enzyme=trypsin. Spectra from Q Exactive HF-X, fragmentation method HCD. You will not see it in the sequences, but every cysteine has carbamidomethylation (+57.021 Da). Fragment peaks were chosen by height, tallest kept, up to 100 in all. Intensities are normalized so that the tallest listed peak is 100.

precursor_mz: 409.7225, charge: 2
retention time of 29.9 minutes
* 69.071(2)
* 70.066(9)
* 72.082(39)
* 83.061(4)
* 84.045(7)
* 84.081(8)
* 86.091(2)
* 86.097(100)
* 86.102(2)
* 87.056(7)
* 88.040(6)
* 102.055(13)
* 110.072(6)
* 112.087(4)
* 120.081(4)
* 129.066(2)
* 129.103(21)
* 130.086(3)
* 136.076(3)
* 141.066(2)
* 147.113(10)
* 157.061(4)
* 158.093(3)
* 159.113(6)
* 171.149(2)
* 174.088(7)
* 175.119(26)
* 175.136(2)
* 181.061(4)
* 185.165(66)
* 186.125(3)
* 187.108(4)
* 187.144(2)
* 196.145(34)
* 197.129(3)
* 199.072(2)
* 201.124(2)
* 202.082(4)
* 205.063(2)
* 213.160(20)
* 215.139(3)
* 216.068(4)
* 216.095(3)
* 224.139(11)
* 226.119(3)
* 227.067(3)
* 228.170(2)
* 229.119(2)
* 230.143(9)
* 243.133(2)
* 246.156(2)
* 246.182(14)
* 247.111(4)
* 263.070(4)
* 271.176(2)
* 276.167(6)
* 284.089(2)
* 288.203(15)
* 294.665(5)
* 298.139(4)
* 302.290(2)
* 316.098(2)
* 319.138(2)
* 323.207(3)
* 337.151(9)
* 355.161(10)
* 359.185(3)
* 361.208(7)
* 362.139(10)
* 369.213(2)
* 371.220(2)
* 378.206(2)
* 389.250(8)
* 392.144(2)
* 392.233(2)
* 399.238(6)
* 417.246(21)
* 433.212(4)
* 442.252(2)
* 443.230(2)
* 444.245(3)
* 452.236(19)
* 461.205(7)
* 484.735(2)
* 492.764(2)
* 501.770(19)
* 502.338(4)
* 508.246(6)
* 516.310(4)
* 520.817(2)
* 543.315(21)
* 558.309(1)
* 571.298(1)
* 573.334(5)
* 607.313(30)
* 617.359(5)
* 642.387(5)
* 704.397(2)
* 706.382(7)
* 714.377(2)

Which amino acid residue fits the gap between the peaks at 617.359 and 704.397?
Observed difference: 87.038. Matching residue: serine (S). Residue mass: 87.032.

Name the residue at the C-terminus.
Arginine, written R.

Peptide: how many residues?
Residues: 7.

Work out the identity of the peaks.
y1 (175.12) | y2 (276.17) | y3 (389.25) | y4 (502.34) | y5 (617.36) | y6 (704.40) | b2 (202.08) | y1-17 (158.09) | a1 (87.06) | a2 (174.09) | imm(L/I) (86.10) | imm(D) (88.04) | imm(R-17) (112.09)

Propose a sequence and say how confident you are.
NSDLLTR
ID confidence: 99%
Other contenders: none close
Apparently also in the isolation window: IVVM(+15.99)DVK (2+), giving y1 (147.11) | b2 (213.16) | y2 (246.18) | y3 (361.21) | y4 (508.25) | y5 (607.31) | y6 (706.38)